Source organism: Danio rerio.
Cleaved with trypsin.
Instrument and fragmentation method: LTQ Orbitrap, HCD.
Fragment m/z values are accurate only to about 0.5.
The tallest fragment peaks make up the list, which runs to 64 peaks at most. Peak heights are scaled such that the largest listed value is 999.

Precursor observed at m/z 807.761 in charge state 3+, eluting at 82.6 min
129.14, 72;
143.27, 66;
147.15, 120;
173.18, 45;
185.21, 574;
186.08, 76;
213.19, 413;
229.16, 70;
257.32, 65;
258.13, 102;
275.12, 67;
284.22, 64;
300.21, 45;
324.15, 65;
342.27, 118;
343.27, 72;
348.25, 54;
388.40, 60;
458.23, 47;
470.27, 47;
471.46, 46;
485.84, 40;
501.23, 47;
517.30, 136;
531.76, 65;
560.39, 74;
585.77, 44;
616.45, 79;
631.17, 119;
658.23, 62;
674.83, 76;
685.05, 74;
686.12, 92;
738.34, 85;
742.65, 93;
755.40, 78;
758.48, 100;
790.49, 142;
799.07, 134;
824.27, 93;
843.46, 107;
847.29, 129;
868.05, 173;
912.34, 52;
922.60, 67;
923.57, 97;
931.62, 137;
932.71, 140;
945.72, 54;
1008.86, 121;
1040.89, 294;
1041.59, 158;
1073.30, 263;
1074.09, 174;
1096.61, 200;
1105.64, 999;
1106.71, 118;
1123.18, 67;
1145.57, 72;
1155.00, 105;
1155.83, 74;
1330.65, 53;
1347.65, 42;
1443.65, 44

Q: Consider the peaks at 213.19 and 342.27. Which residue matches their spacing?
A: For a gap of 129.08, the match is glutamate (E), with residue mass 129.04.

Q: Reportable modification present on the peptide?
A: Yes, the peptide is modified: oxidation on M5.

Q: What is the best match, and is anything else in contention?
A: IVEAM(ox)QSYINREEIIVEIQK
Conf.: near certain

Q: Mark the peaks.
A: y_1-18 (129.14); y_1 (147.15); a_2 (185.21); b_2 (213.19); y_2-18 (257.32); y_2-17 (258.13); y_2 (275.12); b_3-18 (324.15); b_3 (342.27); y_4 (517.30); b_5 (560.39); y_5 (616.45); y_11^2+ (686.12); y_12^2+ (742.65); b_7-17 (758.48); b_13^2+ (790.49); y_13^2+ (824.27); b_14^2+ (847.29); y_15-18^2+ (922.60); y_15^2+ (931.62); y_17^2+ (1040.89); y_19-18^2+ (1145.57); y_19^2+ (1155.00)

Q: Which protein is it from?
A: Apolipoprotein Bb, tandem duplicate 1 isoform X1 (apobb.1, A0A8M2B7H0), residues 1953 to 1972.

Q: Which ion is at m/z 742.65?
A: m/z 742.65 is due to y_12^2+, that is, the last 12 residues (INREEIIVEIQK), charge 2+.